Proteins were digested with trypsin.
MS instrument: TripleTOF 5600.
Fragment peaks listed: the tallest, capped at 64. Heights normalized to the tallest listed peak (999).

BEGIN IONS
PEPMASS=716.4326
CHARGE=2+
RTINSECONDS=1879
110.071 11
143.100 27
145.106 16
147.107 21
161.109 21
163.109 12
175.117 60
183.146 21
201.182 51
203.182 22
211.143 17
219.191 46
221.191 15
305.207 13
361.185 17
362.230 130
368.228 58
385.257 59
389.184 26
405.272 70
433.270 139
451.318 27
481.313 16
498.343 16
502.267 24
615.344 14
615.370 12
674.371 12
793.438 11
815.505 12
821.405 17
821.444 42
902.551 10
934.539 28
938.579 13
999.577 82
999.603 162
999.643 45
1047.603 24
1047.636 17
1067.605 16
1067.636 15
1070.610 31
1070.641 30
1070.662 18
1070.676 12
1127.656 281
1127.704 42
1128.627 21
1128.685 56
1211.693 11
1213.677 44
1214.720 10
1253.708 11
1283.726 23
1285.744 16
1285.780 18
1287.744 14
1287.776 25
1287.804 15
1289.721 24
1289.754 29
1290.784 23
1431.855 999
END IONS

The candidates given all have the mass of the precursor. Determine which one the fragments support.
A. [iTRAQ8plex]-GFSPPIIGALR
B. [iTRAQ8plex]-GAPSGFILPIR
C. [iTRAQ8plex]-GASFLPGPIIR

B fits best.

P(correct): 99%
Peaks accounted for:
m/z 175.117: y1
m/z 385.257: y3
m/z 498.343: y4
m/z 815.505: y7
m/z 902.551: y8
m/z 999.603: y9
m/z 1070.641: y10
m/z 362.230: b1
m/z 433.270: b2
m/z 674.371: b5
m/z 821.444: b6
m/z 934.539: b7
m/z 1047.603: b8
m/z 368.228: y3-NH3
m/z 481.313: y4-NH3
m/z 405.272: a2
m/z 1431.855: precursor
m/z 389.184: int. PSGF
m/z 502.267: int. PSGFI